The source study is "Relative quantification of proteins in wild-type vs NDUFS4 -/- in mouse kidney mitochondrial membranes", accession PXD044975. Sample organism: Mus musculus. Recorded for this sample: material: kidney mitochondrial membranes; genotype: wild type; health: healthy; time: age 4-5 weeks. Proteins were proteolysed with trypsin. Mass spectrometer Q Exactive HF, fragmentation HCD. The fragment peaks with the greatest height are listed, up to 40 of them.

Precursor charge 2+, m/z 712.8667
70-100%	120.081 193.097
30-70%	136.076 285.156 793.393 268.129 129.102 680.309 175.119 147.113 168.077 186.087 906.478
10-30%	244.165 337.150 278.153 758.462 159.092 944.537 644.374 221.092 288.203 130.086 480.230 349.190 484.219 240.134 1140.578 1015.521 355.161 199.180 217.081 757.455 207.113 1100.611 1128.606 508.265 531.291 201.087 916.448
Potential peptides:
* QGVSFLLAEMAMK: confident, 99%
Mods: none
Precursor mass error: -1.0 ppm
Bond coverage: 9 of 12
Protein match: Medium-chain specific acyl-CoA dehydrogenase, mitochondrial (Acadm, P45952)
Neutral mass: 1423.719 Da
Order not fixed by the main ion series: Q1-G2, S4-F5, A8-E9
Peak annotations: 147.11 y1, 278.15 y2, 349.19 y3, 480.23 y4, 680.31 y6, 793.39 y7, 906.48 y8, 1140.58 y10, 186.09 b2, 285.16 b3, 129.10 y1-H2O, 130.09 y1-NH3, 168.08 b2-H2O, 268.13 b3-NH3, 355.16 b4-NH3, 201.09 internal AE, 120.08 imm F